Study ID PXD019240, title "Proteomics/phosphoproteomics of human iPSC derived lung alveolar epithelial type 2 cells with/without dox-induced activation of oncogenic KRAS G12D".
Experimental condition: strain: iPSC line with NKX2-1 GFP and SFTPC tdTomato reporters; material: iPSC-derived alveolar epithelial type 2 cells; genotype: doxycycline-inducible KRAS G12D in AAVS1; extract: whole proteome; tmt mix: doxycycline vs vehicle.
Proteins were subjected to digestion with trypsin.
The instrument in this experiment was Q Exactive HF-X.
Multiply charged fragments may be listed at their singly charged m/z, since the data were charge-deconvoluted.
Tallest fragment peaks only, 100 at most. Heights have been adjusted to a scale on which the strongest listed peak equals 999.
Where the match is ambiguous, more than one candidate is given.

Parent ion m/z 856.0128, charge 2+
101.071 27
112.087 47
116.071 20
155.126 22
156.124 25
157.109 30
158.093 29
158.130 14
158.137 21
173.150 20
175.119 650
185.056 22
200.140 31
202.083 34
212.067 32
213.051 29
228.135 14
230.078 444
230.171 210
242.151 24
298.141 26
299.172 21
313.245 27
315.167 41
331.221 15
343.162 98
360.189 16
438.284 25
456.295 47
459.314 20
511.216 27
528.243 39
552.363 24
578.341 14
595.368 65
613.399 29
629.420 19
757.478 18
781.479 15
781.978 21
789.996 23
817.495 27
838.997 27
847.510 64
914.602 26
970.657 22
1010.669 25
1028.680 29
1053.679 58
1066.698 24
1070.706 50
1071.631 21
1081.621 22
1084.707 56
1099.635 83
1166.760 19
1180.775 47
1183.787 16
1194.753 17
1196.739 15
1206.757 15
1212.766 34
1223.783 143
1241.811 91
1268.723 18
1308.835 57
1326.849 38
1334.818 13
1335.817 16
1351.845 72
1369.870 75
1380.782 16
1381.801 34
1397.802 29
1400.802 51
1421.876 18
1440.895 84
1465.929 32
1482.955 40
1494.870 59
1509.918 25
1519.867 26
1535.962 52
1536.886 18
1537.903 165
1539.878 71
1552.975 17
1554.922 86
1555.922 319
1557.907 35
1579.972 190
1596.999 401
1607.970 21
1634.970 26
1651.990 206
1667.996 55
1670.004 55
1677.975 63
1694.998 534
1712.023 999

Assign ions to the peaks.
  175.119 y1+
  331.221 y2+
  1070.706 y7+
  1183.787 y8+
  230.078 b2+
  343.162 b3+
  528.243 b5+
  1099.635 b8+
  157.109 y1-H2O+
  158.093 y1-NH3+
  595.368 y5-NH3+
  1053.679 y7-NH3+
  1166.760 y8-NH3+
  1223.783 y9-NH3+
  1351.845 y10-NH3+
  789.996 y12-NH3++
  212.067 b2-H2O+
  213.051 b2-NH3+
  511.216 b5-NH3+
  1081.621 b8-H2O+
  202.083 a2+
  315.167 a3+
  847.510 p-NH3++
  299.172 IQG internal
  438.284 PAIR internal
  629.420 GITK(tmt) internal
  101.071 immonium Q
  112.087 immonium R-NH3
  230.171 intact tag

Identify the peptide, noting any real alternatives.
DNIQGITK(tmt)PAIRR
Confidence: very strong

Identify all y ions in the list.
y1, y2, y7 and y8.

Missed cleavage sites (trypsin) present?
1, located after R12.

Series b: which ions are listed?
b2, b3, b5 and b8.